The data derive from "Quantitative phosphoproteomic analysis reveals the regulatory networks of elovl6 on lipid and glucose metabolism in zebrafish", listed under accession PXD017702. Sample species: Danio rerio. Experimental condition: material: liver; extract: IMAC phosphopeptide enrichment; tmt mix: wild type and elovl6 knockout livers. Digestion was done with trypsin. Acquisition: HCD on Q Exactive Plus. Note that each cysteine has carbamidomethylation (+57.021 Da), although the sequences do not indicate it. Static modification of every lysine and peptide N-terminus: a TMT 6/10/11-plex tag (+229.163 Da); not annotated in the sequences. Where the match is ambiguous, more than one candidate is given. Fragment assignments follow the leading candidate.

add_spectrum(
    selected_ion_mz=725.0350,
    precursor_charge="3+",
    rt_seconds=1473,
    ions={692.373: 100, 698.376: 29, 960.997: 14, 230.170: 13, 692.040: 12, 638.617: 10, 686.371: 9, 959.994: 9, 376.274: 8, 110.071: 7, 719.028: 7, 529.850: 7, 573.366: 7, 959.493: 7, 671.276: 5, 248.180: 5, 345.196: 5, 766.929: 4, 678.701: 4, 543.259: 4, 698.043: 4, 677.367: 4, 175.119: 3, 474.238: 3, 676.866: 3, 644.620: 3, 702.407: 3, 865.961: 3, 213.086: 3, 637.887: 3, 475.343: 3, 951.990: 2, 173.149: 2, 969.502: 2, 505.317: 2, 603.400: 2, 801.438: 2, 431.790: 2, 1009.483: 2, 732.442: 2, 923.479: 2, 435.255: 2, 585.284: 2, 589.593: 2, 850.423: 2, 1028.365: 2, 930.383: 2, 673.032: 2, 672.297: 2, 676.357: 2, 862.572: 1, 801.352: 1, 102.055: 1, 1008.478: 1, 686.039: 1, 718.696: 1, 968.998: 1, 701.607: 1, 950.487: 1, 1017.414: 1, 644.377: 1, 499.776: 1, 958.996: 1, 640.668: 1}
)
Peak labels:
y_1 376.274
y_2 505.317
y_3 862.572
y_3^2 431.790
y_5^2 529.850
y_6^2 573.366
y_7^2 637.887
y_8^2 702.407
y_9^2 766.929
y_10^2 850.423
b_1 345.196
b_2 474.238
b_6 1028.365
y_10-H3PO4^2 801.438
y_11-H3PO4^2 865.961
b_3-H3PO4 543.259
b_4-H3PO4 672.297
b_6-H3PO4 930.383
b_7-H3PO4 1017.414
prec-H3PO4^3 692.373
prec-H2O^3 719.028
Imm-E 102.055
tag ion 230.170
Call: DES(+79.97)EEESPVKEK
Match probability: 99%
Competing matches: nothing close
Molecular formula: C81[13C]12H153N17[15N]3O36P
Monoisotopic mass: 2172.0808 Da
Precursor error: +1.1 ppm
Share of listed intensity explained: 52%
Peptide ends: one end was not made by the enzyme